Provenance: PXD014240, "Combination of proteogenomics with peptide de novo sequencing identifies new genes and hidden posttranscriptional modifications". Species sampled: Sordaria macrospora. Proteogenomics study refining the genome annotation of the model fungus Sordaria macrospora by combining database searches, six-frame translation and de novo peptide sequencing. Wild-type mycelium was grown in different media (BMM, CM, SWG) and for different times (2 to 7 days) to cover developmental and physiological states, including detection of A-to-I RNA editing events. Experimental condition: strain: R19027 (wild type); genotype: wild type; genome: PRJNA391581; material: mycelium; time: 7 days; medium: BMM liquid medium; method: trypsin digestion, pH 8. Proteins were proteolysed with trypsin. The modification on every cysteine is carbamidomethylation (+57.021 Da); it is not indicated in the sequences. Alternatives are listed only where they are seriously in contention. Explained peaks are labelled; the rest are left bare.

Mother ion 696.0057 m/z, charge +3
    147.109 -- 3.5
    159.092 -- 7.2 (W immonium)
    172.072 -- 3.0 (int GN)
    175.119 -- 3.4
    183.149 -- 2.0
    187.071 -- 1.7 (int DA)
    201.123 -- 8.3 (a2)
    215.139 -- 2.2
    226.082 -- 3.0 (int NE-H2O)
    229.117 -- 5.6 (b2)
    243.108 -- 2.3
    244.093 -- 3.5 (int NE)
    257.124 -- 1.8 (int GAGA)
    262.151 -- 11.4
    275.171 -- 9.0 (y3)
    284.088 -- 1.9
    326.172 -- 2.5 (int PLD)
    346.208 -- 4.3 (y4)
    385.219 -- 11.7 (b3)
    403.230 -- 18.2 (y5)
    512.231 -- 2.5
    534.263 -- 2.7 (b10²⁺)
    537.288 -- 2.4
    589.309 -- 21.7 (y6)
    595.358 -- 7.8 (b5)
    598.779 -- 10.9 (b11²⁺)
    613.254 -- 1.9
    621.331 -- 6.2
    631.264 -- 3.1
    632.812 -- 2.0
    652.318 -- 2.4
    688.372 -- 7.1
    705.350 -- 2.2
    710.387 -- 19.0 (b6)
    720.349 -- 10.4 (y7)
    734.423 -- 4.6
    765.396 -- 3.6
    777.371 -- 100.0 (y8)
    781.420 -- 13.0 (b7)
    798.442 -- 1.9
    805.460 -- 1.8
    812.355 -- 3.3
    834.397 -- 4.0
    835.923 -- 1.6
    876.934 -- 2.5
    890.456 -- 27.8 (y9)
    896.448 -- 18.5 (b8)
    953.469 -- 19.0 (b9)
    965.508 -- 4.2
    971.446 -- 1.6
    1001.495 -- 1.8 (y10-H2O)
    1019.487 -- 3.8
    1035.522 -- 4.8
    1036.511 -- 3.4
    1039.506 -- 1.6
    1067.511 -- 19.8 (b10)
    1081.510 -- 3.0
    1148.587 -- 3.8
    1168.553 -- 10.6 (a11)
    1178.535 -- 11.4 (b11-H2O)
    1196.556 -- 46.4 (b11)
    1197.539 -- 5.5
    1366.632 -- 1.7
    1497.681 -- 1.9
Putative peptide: DLRPLDADGNEIGMWGAGAK
Confidence in the match: 0.99
Mods: none
Monoisotopic mass: 2084.9949 Da
Matched intensity: 79%
Backbone bonds with an ion: 15 of 19
Species: Sordaria macrospora
Observed mass: 2084.995 Da
Residues the ladder does not order: D1-L2, P4-L5, G18-K20